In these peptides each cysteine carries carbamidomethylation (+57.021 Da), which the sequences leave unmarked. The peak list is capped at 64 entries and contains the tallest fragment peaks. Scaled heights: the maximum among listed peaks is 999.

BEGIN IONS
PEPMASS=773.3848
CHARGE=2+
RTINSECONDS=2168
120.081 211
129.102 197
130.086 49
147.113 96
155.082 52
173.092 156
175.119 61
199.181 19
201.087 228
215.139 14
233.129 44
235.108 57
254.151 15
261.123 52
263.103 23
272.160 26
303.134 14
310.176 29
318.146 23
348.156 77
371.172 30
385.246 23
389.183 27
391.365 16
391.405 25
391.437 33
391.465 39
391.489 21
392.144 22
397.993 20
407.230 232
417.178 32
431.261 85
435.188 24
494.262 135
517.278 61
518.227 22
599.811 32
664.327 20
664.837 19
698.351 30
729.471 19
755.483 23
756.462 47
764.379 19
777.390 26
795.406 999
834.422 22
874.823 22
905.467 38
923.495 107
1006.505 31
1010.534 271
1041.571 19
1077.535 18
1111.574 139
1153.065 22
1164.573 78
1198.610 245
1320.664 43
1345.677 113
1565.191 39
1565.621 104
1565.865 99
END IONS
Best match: AEFSTSKPGFSPYK
Chance of being right: 0.99
Also possible: -
Elemental formula: C72H104N16O22
Matched intensity: 75%
Bond coverage: 11 of 13
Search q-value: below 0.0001
Explained peaks: F immonium at 120.081, y1-H2O at 129.102, y1-NH3 at 130.086, y1 at 147.113, internal PG at 155.082, a2 at 173.092, b2 at 201.087, internal PY-CO at 233.129, internal FS at 235.108, internal PY at 261.123, y2 at 310.176, b3 at 348.156, internal PGFS at 389.183, y3 at 407.230, b4-H2O at 417.178, b4 at 435.188, y4 at 494.262, b5-H2O at 518.227, y11++ at 599.811, y6 at 698.351, precursor-H2O++ at 764.379, y7-H2O at 777.390, y7 at 795.406, y8 at 923.495, y9 at 1010.534, y10 at 1111.574, y11 at 1198.610, y12 at 1345.677
Further peaks fit a co-eluting peptide: ILGVSATASDDEIKK (2+, m/z 773.92): y7 at 834.422, y9 at 1006.505, y11 at 1164.573, y13 at 1320.664

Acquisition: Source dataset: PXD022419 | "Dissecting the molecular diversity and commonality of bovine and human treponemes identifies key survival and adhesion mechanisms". The sample: organism: Treponema phagedenis; material: cell pellet. Digested with trypsin. Acquired on Q Exactive.